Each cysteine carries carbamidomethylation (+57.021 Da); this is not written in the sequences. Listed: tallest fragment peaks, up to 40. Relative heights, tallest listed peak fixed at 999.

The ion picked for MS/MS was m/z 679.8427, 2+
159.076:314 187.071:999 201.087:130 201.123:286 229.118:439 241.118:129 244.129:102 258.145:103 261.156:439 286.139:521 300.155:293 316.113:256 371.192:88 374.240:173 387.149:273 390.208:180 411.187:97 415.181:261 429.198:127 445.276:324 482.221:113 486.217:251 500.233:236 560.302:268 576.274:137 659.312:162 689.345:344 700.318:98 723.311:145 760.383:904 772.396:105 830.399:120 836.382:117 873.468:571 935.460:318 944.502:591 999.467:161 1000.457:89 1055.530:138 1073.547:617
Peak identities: y2 +NK at 261.156 | y3 +L at 374.240 | y4 +A at 445.276 | y5 +D at 560.302 | y6 +E at 689.345 | y7 +A at 760.383 | y8 +L at 873.468 | y9 +A at 944.502 | y10 +E at 1073.547 | b2 +DA at 187.071 | b3 +V at 286.139 | b4 +E at 415.181 | b5 +A at 486.217 | y2-NH3 at 244.129 | y10-H2O at 1055.530 | a2 at 159.076 | a3 at 258.145 | int(EA) at 201.087 | int(AVE) at 300.155 | int(AED) at 316.113 | int(AVEA) at 371.192 | int(AEDA) at 387.149 | int(LAED) at 429.198
Leading candidate: DAVEALAEDALNK
Certainty: high
Mods: none
Chemical formula: C57H95N15O23
Calculated mass: 1357.6725 Da
Mass error: -1.2 ppm
Explained intensity: 73%
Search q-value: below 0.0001
Looks chimeric with: EVVGPSFNPIYIM(ox)ADSGAR (3+, m/z 680.34): b2 at 229.118 | y4 at 390.208 | y6 at 576.274 | y7 at 723.311 | b8 at 830.399

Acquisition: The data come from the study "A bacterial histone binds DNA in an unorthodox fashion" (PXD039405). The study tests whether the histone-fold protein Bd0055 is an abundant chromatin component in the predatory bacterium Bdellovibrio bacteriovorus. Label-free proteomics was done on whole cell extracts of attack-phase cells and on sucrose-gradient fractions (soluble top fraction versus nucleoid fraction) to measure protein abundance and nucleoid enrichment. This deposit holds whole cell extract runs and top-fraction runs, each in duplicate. The sample: organism: Bdellovibrio bacteriovorus; material: cells; extract: whole cell extract; method: Q Exactive, HCD, 120 min gradient. Protease used: trypsin. Fragmentation was carried out by HCD.